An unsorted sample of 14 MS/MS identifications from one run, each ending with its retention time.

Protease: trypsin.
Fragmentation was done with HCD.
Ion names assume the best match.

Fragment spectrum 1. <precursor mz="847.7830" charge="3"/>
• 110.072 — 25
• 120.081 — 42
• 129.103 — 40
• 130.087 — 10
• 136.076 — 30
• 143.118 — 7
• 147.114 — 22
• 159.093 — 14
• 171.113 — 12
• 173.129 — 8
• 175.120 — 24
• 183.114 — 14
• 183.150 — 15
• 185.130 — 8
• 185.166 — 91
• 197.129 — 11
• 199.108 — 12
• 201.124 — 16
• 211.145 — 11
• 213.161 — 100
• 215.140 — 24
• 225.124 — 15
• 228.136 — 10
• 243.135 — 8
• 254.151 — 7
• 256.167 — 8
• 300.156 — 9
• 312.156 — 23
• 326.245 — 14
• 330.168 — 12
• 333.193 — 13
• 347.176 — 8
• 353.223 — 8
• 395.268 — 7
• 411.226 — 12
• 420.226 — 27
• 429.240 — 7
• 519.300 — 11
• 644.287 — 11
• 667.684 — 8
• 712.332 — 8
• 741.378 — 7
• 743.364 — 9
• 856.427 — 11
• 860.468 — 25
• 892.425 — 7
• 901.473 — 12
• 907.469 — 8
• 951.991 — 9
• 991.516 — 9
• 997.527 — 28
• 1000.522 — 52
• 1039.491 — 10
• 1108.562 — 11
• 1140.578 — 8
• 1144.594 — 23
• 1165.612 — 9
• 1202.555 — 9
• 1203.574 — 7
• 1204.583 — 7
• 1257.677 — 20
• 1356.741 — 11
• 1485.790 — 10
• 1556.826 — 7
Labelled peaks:
147.114  y1 +K
333.193  y2 +W
420.226  y3 +S
519.300  y4 +V
860.468  y8
997.527  y9 +H
1144.594  y10 +F
1257.677  y11 +L
1356.741  y12 +V
1485.790  y13 +E
1556.826  y14 +A
901.473  y17(2+) +GST
951.991  y18(2+) +T
1000.522  y19(2+) +P
1108.562  y21(2+) +SE
213.161  b2 +IV
326.245  b3 +L
129.103  y1-H2O
130.087  y1-NH3
991.516  y19-H2O(2+)
395.268  b4-H2O
185.166  a2
171.113  internal PT-CO
173.129  internal LS-CO
183.114  internal LS-H2O
199.108  internal PT
201.124  internal LS
228.136  internal QV
300.156  internal AEV
312.156  internal LSE-H2O
330.168  internal LSE
110.072  imm(H)
120.081  imm(F)
159.093  imm(W)
Match: IVLSEPTGSTAEVLFHGGQVVSWK
Confidence in the match: almost certain
Other contenders: n/a
RT (min): 61.0

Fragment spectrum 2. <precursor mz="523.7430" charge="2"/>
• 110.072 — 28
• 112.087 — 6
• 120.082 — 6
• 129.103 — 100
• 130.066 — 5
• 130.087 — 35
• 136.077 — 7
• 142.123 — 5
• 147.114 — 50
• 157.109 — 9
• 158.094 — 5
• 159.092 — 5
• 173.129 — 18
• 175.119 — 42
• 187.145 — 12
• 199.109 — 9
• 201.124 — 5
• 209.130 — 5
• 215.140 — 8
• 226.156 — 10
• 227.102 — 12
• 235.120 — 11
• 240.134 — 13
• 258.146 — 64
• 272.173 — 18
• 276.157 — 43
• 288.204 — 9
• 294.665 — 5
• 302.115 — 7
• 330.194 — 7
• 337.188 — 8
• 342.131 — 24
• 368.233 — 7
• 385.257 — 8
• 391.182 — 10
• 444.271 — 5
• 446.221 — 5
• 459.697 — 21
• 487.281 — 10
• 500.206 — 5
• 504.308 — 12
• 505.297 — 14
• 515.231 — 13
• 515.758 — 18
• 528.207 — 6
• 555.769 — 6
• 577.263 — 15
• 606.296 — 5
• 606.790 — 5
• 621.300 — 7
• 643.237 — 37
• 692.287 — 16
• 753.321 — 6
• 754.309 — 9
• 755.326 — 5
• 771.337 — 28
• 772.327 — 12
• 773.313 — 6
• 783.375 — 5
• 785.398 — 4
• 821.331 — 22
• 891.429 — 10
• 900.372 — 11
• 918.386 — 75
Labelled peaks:
147.114  y1 +K
276.157  y2 +E
391.182  y3 +D
577.263  y4 +W
692.287  y5 +D
821.331  y6 +E
918.386  y7 +P
459.697  y7(2+)
226.156  b2 +KP
771.337  b6
900.372  b7 +E
129.103  y1-H2O
130.087  y1-NH3
258.146  y2-H2O
209.130  b2-NH3
337.188  b3-H2O
227.102  b4-NH3(2+)
753.321  b6-H2O
754.309  b6-NH3
515.231  precursor-NH3(2+)
302.115  internal DW
342.131  internal PED
528.207  internal PEDW
643.237  internal PEDWD
159.092  imm(W)
Match: KPEDWDEK
Confidence in the match: almost certain
Other contenders: n/a
RT (min): 10.3

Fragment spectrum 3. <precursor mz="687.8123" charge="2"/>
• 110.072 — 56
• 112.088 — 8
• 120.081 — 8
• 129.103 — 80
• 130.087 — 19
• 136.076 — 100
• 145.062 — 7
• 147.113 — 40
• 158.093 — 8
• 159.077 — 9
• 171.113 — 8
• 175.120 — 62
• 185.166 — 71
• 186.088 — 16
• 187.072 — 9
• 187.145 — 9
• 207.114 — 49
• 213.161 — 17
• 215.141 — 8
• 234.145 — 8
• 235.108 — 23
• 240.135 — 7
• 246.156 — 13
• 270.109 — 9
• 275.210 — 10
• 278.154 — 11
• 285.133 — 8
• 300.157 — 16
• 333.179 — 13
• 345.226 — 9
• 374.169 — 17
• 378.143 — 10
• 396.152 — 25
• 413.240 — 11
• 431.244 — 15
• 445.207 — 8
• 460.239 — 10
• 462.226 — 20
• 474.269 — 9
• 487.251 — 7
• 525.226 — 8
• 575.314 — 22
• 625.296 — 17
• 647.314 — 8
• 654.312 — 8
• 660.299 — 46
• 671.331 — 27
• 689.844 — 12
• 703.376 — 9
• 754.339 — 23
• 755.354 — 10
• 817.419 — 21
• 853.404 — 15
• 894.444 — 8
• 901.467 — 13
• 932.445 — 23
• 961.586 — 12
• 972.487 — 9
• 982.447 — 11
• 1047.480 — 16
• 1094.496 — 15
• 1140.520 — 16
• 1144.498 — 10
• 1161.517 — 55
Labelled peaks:
147.113  y1 +K
234.145  y2 +S
625.296  y5 +YNN
754.339  y6 +E
853.404  y7 +V
982.447  y8 +E
1140.520  y10 +GT
235.108  b2 +YA
129.103  y1-H2O
130.087  y1-NH3
445.207  y4-NH3
207.114  a2
136.076  imm(Y)
Match: YAGTEVEYNNSK
Confidence in the match: almost certain
Other contenders: n/a
RT (min): 17.3

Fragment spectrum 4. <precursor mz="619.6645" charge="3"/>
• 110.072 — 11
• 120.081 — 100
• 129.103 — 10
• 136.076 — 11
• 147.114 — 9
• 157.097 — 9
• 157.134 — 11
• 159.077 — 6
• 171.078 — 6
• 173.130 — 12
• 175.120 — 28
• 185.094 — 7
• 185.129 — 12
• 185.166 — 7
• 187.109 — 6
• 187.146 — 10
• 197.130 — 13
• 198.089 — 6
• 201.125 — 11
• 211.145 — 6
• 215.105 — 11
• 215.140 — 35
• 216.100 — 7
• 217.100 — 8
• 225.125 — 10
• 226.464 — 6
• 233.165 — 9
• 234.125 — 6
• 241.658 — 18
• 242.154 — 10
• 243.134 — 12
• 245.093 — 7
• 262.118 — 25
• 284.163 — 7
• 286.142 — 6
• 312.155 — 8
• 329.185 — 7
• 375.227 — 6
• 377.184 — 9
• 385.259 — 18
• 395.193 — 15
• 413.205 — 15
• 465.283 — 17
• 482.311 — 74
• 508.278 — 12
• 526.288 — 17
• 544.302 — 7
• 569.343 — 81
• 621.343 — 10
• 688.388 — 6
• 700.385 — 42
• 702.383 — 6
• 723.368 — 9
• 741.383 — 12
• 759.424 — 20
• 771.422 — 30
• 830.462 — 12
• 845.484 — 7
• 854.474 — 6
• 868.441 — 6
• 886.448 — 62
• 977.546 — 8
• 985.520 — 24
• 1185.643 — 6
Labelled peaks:
175.120  y1 +R
385.259  y3 +PI
482.311  y4 +P
241.658  y4(2+)
569.343  y5 +S
700.385  y6 +M
771.422  y7 +A
886.448  y8 +D
985.520  y9 +V
1185.643  y11 +SL
243.134  b2 +EL
544.302  b5 +STI
465.283  y4-NH3
868.441  y8-H2O
225.125  b2-H2O
312.155  b3-H2O
413.205  b4-H2O
526.288  b5-H2O
741.383  b7-H2O
854.474  b8-H2O
215.140  a2
157.097  internal SP-CO
173.130  internal LS-CO
185.094  internal SP
187.109  internal VD-CO
198.089  internal QS-H2O
201.125  internal LS
211.145  internal PI
215.105  internal VD
216.100  internal QS
286.142  internal VDA
329.185  internal IQS
Match: ELSTIQSLVDAMSPPIR
Confidence in the match: almost certain
Other contenders: n/a
RT (min): 77.8

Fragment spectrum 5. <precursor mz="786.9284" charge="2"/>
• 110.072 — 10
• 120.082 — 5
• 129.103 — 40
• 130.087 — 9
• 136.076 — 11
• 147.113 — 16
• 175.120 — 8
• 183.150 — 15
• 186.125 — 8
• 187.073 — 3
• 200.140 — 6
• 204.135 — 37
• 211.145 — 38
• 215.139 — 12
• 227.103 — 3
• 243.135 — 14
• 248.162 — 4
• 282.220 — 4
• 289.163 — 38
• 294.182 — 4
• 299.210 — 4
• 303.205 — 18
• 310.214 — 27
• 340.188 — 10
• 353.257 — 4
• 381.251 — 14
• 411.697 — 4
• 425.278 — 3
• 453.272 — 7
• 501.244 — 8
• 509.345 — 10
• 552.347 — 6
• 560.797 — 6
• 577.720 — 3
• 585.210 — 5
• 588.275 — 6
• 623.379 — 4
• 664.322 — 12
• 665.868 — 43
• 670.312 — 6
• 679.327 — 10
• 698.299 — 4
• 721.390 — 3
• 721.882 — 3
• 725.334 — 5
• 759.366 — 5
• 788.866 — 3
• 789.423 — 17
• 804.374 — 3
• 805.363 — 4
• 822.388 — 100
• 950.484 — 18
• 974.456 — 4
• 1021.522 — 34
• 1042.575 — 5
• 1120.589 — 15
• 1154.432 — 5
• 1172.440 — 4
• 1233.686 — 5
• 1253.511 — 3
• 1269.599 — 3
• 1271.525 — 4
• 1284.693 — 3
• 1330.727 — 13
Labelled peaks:
175.120  y1 +R
289.163  y2 +N
501.244  y4 +PD
588.275  y5 +S
725.334  y6 +H
822.388  y7 +P
411.697  y7(2+)
950.484  y8 +K
1021.522  y9 +A
1120.589  y10 +V
560.797  y10(2+)
1233.686  y11 +L
1330.727  y12 +P
665.868  y12(2+)
243.135  b2 +LE
340.188  b3 +P
453.272  b4 +L
552.347  b5 +V
623.379  b6 +A
1284.693  b12
804.374  y7-H2O
805.363  y7-NH3
721.390  y13-H2O(2+)
721.882  y13-NH3(2+)
215.139  a2
425.278  a4
183.150  internal PL-CO
200.140  internal AK
211.145  internal PL
227.103  internal EP
299.210  internal VAK
310.214  internal PLV
381.251  internal PLVA
509.345  internal PLVAK
110.072  imm(H)
Match: LEPLVAKPHSPDNR
Confidence in the match: almost certain
Other contenders: n/a
RT (min): 17.4

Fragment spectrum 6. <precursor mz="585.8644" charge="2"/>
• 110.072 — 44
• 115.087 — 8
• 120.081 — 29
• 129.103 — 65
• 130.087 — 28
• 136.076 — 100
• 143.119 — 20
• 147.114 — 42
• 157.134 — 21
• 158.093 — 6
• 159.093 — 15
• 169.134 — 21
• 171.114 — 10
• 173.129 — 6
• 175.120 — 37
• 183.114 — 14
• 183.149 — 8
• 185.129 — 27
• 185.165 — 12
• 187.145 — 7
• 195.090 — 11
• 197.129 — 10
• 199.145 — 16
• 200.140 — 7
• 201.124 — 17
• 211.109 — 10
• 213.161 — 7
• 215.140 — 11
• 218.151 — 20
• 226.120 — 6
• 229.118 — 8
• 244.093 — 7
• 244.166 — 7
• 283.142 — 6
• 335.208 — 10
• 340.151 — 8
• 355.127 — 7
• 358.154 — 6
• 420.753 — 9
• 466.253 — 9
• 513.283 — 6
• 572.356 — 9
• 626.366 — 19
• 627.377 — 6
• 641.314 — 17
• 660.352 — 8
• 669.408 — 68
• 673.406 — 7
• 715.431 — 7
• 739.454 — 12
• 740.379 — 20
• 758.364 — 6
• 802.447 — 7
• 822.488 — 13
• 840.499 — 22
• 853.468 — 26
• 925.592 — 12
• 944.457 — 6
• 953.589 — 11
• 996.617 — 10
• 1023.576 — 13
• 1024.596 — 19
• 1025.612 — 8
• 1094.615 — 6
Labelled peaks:
147.114  y1 +K
218.151  y2 +A
513.283  b4
626.366  b5 +L
739.454  b6 +I
840.499  b7 +T
420.753  b7(2+)
953.589  b8 +L
129.103  y1-H2O
130.087  y1-NH3
200.140  y2-H2O
201.124  y2-NH3
996.617  y9-H2O
822.488  b7-H2O
925.592  a8
Match: RLENLITLAK
Confidence in the match: almost certain
Other contenders: n/a
RT (min): 35.3

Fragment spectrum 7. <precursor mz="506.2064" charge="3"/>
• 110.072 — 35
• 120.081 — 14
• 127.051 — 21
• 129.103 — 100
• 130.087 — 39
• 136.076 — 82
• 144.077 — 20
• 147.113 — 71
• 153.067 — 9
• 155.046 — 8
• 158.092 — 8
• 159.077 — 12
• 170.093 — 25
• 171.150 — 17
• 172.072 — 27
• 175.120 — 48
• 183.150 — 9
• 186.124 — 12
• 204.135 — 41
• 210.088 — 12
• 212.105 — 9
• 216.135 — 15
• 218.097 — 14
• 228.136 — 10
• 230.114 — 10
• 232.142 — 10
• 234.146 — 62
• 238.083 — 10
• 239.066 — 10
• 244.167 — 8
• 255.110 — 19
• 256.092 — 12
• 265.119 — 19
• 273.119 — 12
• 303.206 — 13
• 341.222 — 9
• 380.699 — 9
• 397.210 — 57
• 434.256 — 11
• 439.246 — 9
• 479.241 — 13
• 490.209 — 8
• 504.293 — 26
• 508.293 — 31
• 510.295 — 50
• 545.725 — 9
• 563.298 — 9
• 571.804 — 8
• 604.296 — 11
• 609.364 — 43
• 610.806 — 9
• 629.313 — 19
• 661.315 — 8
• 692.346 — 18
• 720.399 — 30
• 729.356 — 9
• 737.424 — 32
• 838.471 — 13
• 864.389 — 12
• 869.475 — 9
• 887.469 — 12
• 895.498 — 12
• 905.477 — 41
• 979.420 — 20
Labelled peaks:
175.120  y1 +R
434.256  y3 +MK
563.298  y4 +E
692.346  y5 +E
864.389  y7 +GD
979.420  y8 +D
490.209  y8(2+)
158.092  y1-NH3
545.725  y9-H2O(2+)
218.097  a2
136.076  imm(Y)
Match: NMYEDGDEEMKR
Confidence in the match: almost certain
Other contenders: n/a
Probable second peptide in the scan: NGTQVLYSK (2+, m/z 505.27): y1 147.113, b2 172.072, y2 234.146, b3 273.119, y3 397.210, y4 510.295, y5 609.364, y6 737.424, y7 838.471, y8 895.498
RT (min): 16.4

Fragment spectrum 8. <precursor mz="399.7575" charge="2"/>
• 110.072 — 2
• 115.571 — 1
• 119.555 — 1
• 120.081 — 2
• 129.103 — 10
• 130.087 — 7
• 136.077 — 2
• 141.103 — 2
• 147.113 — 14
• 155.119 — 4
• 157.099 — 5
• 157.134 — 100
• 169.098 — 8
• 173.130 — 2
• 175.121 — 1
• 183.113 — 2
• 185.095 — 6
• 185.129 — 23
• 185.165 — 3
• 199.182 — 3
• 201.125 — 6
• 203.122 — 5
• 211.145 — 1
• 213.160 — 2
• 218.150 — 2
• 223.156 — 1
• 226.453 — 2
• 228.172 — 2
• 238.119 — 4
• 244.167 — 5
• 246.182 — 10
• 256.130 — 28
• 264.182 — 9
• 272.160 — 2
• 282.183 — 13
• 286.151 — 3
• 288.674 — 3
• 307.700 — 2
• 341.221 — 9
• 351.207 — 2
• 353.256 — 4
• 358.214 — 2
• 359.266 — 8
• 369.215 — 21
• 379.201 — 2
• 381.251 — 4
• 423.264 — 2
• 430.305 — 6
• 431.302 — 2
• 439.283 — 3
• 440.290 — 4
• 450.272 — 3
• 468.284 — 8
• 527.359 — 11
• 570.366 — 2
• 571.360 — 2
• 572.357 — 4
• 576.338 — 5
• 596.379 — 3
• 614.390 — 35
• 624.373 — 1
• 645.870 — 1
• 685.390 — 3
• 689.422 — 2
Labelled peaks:
147.113  y1 +K
246.182  y2 +V
359.266  y3 +L
430.305  y4 +A
527.359  y5 +P
264.182  y5(2+)
614.390  y6 +S
307.700  y6(2+)
185.129  b2 +AI
272.160  b3 +S
369.215  b4 +P
129.103  y1-H2O
130.087  y1-NH3
228.172  y2-H2O
596.379  y6-H2O
351.207  b4-H2O
157.134  a2
244.167  a3
341.221  a4
141.103  internal PA-CO
169.098  internal PA
173.130  internal IS-CO
183.113  internal IS-H2O
185.165  internal LV-CO
201.125  internal IS
213.160  internal LV
238.119  internal SPA-H2O
256.130  internal SPA
282.183  internal PAL
381.251  internal PALV
Match: AISPALVK
Confidence in the match: almost certain
Other contenders: n/a
RT (min): 24.4

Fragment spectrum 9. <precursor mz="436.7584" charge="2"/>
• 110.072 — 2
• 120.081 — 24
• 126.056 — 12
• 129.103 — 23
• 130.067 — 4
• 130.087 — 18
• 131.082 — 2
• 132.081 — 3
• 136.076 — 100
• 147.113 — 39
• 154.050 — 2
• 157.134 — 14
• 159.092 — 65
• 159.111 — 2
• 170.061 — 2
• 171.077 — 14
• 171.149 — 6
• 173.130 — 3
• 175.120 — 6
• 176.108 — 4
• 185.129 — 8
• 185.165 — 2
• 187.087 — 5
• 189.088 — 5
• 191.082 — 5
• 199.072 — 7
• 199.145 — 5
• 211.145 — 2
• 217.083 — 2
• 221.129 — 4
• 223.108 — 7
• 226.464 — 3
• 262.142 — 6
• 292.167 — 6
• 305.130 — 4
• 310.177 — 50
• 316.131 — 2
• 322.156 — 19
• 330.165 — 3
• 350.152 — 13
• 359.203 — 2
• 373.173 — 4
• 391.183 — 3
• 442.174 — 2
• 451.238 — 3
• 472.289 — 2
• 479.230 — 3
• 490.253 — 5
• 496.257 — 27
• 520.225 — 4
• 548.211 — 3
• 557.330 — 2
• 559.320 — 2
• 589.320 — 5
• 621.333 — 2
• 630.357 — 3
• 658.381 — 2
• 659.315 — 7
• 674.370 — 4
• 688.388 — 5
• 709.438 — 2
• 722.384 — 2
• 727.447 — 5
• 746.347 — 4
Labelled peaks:
147.113  y1 +K
262.142  y2 +D
391.183  y3 +E
490.253  y4 +V
589.320  y5 +V
688.388  y6 +V
185.129  b2 +AL
129.103  y1-H2O
130.087  y1-NH3
373.173  y3-H2O
157.134  a2
Match: ALVVVEDK
Confidence in the match: almost certain
Other contenders: n/a
RT (min): 24.9

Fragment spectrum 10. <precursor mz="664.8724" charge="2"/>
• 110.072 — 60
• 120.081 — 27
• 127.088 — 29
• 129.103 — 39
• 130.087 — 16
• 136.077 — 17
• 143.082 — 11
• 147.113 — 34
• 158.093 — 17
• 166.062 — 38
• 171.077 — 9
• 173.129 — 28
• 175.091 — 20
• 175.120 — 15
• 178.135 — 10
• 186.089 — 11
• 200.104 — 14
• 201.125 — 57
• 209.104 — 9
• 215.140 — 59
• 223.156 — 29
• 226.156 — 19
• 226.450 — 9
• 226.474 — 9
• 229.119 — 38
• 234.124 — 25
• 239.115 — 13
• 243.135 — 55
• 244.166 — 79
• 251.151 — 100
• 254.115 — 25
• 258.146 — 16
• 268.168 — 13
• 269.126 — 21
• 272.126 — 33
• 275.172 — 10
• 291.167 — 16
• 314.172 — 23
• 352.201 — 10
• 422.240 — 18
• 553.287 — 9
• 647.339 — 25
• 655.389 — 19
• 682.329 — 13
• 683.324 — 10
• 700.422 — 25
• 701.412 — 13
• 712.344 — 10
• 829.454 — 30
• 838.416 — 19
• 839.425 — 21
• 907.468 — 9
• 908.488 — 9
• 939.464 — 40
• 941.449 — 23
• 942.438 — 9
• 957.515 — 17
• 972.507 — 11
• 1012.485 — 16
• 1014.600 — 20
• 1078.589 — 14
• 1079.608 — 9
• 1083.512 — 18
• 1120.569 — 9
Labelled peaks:
147.113  y1 +K
244.166  y2 +P
1078.589  y10
251.151  b2 +LH
352.201  b3 +T
712.344  b7
972.507  b9 +IF
129.103  y1-H2O
130.087  y1-NH3
226.156  y2-H2O
1014.600  y10-CH4SO
223.156  a2
258.146  internal TGV
110.072  imm(H)
120.081  imm(F)
Match: LHTGVGM[Oxidation]IFLPK
Confidence in the match: almost certain
Other contenders: n/a
Probable second peptide in the scan: STTVTGVEMFQK (2+, m/z 664.33): y2 275.172, y3 422.240, y5 682.329, y7 838.416, y8 939.464
RT (min): 36.8

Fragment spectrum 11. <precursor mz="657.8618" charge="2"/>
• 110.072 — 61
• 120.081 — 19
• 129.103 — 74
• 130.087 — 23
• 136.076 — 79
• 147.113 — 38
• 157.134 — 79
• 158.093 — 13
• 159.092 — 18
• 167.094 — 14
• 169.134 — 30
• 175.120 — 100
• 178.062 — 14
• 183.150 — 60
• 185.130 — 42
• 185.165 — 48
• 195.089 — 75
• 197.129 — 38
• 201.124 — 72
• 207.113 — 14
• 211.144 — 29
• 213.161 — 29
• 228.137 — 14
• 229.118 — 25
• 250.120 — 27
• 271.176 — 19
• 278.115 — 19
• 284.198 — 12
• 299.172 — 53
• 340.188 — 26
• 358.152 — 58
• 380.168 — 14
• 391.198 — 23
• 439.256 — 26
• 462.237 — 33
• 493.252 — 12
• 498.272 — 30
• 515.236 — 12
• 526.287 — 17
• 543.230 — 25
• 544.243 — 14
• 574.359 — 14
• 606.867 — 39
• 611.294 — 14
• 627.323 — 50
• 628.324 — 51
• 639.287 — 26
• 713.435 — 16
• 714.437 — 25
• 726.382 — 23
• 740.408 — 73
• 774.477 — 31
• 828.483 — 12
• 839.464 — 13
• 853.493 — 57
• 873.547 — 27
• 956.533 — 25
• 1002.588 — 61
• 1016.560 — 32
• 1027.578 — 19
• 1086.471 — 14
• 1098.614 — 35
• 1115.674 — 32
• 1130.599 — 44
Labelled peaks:
175.120  y1 +R
627.323  y5
740.408  y6 +L
853.493  y7 +L
1016.560  y8 +Y
1130.599  y9 +N
185.130  b2 +AI
299.172  b3 +N
462.237  b4 +Y
158.093  y1-NH3
157.134  a2
271.176  a3
391.198  internal INY
110.072  imm(H)
136.076  imm(Y)
Match: AINYLLTHVDR
Confidence in the match: almost certain
Other contenders: n/a
RT (min): 33.7

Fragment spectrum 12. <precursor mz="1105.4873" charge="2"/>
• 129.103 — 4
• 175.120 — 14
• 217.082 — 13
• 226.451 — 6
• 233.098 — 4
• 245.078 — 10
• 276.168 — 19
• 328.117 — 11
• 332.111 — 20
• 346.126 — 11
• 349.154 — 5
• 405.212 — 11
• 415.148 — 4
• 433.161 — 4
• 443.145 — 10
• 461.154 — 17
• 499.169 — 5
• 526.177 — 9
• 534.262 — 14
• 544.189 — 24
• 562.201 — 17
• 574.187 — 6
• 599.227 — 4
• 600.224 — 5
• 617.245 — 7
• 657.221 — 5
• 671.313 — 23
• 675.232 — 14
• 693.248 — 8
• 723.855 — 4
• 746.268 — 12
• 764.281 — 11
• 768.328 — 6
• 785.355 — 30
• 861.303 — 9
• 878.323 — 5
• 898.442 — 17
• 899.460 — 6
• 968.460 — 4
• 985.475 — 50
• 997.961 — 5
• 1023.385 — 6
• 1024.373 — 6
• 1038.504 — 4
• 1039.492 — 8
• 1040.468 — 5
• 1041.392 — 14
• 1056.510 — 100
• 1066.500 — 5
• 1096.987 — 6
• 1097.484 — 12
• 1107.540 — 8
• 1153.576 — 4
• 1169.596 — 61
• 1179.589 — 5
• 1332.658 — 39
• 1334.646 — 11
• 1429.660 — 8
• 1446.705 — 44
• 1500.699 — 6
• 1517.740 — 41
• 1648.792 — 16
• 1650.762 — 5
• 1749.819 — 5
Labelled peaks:
175.120  y1 +R
276.168  y2 +T
405.212  y3 +E
671.313  y5 +HE
785.355  y6 +N
898.442  y7 +L
985.475  y8 +S
1056.510  y9 +A
1169.596  y10 +I
1332.658  y11 +Y
1446.705  y12 +N
723.855  y12(2+)
1517.740  y13 +A
1648.792  y14 +M
1749.819  y15 +T
217.082  b2 +TD
332.111  b3 +D
461.154  b4 +E
562.201  b5 +T
693.248  b6 +M
764.281  b7 +A
878.323  b8 +N
1041.392  b9 +Y
768.328  y6-NH3
1038.504  y9-H2O
1039.492  y9-NH3
443.145  b4-H2O
544.189  b5-H2O
675.232  b6-H2O
746.268  b7-H2O
861.303  b8-NH3
1023.385  b9-H2O
433.161  a4
1096.987  precursor-NH3(2+)
233.098  internal TM
245.078  internal DE
328.117  internal DET-H2O
346.126  internal DET
349.154  internal ANY
1097.484  precursor-NH3(2+) M+1
Match: TDDETMANYIASLNHEETR
Confidence in the match: almost certain
Other contenders: n/a
RT (min): 49.3

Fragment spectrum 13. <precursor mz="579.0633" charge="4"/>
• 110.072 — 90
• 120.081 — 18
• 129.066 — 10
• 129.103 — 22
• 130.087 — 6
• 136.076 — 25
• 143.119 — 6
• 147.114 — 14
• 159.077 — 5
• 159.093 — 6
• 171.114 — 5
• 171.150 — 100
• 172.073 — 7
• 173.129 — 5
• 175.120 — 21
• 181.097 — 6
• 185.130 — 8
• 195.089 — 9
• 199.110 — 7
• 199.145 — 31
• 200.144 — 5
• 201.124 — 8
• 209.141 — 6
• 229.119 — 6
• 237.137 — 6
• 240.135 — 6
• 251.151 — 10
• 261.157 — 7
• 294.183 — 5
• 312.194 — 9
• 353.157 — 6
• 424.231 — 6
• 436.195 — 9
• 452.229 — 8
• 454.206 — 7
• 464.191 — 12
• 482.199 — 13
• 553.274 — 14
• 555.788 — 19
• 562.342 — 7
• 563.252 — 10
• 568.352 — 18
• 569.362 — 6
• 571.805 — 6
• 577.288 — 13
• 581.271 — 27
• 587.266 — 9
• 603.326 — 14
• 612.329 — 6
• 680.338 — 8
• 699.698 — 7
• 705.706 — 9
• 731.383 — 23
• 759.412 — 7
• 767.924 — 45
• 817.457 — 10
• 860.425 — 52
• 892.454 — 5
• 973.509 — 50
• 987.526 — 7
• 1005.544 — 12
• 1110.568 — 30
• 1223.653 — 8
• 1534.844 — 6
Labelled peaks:
175.120  y1 +R
603.326  y5
731.383  y6 +Q
860.425  y7 +E
973.509  y8 +L
1110.568  y9 +H
555.788  y9(2+)
1223.653  y10 +L
612.329  y10(2+)
1534.844  y13 +PTL
767.924  y13(2+)
817.457  y14(2+) +V
705.706  y19(3+)
199.145  b2 +VV
680.338  b7
759.412  y13-NH3(2+)
171.150  a2
159.077  internal GT
171.114  internal PT-CO
181.097  internal PT-H2O
195.089  internal GH
199.110  internal PT
201.124  internal VE-CO
209.141  internal HV-CO
229.119  internal VE
237.137  internal HV
251.151  internal LH
294.183  internal PTL-H2O
312.194  internal PTL
353.157  internal GTGH
110.072  imm(H)
Match: VVEGTGHVPTLLHLEQSNQVR
Confidence in the match: almost certain
Other contenders: n/a
RT (min): 35.1

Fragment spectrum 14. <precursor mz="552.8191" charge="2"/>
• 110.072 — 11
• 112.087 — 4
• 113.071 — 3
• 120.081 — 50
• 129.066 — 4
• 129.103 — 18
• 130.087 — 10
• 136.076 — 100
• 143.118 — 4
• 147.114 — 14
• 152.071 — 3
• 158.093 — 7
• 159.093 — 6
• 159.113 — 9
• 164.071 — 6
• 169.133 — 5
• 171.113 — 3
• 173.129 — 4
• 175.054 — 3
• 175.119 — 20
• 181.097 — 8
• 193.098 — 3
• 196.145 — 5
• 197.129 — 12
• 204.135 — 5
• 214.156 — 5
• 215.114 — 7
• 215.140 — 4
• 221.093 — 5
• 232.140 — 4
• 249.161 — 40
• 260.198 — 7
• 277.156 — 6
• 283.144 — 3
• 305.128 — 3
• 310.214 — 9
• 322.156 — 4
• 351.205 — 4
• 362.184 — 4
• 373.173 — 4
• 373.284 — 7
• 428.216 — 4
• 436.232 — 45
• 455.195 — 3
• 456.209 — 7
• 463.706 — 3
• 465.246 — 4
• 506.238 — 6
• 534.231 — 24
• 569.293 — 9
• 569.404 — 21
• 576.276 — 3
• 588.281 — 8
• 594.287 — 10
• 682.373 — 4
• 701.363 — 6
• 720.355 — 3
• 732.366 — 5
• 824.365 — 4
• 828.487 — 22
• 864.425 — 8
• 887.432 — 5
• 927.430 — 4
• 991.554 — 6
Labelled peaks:
147.114  y1 +K
260.198  y2 +I
373.284  y3 +I
569.404  y5 +PV
828.487  y8 +GSD
991.554  y9 +Y
277.156  b2 +LY
732.366  b7
129.103  y1-H2O
130.087  y1-NH3
249.161  a2
310.214  internal PVI
136.076  imm(Y)
Match: LYGSDPVIIK
Confidence in the match: almost certain
Other contenders: n/a
RT (min): 37.7